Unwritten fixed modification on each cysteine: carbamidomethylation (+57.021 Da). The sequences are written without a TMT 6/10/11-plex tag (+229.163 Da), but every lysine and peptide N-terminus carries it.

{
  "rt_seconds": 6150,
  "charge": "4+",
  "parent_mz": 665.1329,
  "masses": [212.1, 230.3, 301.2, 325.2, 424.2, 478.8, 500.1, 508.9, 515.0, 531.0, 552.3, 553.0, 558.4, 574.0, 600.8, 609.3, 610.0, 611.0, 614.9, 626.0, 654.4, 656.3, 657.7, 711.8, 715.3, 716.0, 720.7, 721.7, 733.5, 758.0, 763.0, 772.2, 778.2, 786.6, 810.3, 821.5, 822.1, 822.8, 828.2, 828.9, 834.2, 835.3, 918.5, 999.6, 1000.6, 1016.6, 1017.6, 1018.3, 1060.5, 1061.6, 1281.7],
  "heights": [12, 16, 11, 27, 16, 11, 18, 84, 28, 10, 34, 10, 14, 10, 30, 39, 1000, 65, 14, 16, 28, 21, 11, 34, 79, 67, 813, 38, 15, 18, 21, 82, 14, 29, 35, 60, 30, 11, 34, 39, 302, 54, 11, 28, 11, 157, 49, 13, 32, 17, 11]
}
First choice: AASGTKEDPNLVPSVSNKR (0.99)
Modifications: only the fixed ones | Formula: C106[13C]12H200N29[15N]3O36 | Precursor error: -3.4 ppm | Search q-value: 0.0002 | From protein: Cytochrome c oxidase subunit 5B, mitochondrial (Cox5b, P12075) | Residues: 69-87 | Order taken from the database: A2-E7, P9-L11, P13-R19
Ion assignments:
y7++: 508.9
b7++: 552.3
b8++: 610.0
y11++: 720.7
b11++: 772.2
y18+++: 786.6
b12++: 821.5
y7-NH3+: 999.6
y7-NH3+ M+1: 1000.6
y7+: 1016.6
y7+ M+1: 1017.6

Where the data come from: The material is from Rattus norvegicus. Experimental condition: strain: Han Wistar (RjHan:WI); time: 12 weeks on diet; diet: CDAA and CSAA animals mixed in one TMT plex. The protease used was trypsin. Mass spectrometer: Orbitrap Fusion Lumos. Fragmentation method: CID. MS2 resolution: low (0.5 m/z tolerance).